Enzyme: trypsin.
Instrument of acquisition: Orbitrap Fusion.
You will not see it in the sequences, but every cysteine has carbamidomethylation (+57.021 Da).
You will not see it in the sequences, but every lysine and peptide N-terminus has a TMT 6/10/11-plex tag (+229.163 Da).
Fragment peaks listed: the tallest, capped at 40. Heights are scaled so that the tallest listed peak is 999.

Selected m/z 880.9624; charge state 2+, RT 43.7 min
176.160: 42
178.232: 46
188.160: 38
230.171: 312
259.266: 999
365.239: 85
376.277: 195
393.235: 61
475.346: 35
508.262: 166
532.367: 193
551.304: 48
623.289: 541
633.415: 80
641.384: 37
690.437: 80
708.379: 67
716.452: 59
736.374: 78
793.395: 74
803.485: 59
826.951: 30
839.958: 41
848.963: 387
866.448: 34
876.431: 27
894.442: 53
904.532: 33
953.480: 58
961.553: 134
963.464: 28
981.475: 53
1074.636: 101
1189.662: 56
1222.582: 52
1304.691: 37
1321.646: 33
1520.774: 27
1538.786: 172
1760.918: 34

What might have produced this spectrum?
YDDIGTSM[Oxidation]TGVK
Confidence: 99%

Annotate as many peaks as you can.
intact tag 230.17, a1 365.24, y1 376.28, b1 393.24, y2 475.35, b2 508.26, y3 532.37, b3 623.29, y4 633.42, a4 708.38, y5-CH4SO 716.45, b4 736.37, b5 793.40, y6-CH4SO 803.49, p-CH4SO^2 848.96, a6 866.45, b6-H2O 876.43, b6 894.44, y7-CH4SO 904.53, a7 953.48, y8-CH4SO 961.55, b7-H2O 963.46, b7 981.48, y9-CH4SO 1074.64, y10-CH4SO 1189.66, b10-CH4SO 1222.58, y11-CH4SO 1304.69, b11-CH4SO 1321.65, p 1760.92

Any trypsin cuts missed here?
None present.

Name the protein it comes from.
Glycine betaine-binding protein OpuAC (opuAC, P46922), residues 262 to 273.